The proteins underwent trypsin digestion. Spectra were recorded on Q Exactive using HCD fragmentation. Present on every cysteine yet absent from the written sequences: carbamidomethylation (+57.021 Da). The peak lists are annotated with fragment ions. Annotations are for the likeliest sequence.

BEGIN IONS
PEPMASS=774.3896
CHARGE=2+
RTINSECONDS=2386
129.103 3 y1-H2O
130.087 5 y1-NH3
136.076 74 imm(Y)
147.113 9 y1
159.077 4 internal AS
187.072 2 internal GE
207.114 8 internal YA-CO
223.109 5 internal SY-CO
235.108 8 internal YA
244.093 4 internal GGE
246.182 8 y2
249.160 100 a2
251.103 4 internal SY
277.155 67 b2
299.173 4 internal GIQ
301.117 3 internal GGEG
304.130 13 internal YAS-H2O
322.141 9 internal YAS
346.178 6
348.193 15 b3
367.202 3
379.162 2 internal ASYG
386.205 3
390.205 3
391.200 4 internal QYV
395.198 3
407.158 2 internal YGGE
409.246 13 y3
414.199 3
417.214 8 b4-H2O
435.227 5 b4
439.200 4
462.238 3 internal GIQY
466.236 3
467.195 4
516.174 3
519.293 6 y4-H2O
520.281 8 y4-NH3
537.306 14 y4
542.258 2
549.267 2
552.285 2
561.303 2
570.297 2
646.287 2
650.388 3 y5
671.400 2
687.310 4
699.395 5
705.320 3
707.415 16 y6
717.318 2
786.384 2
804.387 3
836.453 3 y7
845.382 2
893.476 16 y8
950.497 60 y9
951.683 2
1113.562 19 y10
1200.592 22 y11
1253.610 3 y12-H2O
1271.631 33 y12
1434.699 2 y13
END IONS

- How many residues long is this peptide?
  Residue count: 14.

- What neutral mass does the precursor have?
  Subtract 1.00728 from the m/z and multiply the result by 2: 1546.765 Da.

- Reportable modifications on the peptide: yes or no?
  No reportable modification.

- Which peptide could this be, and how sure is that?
  IYASYGGEGIQYVK
Estimated probability: 99%

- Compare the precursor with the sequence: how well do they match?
  Calculated m/z 774.3907 implies an error of -1.4 ppm.

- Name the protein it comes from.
  Jacalin-related lectin 34 (JAL34, O04310, Arabidopsis thaliana), residues 279 to 292.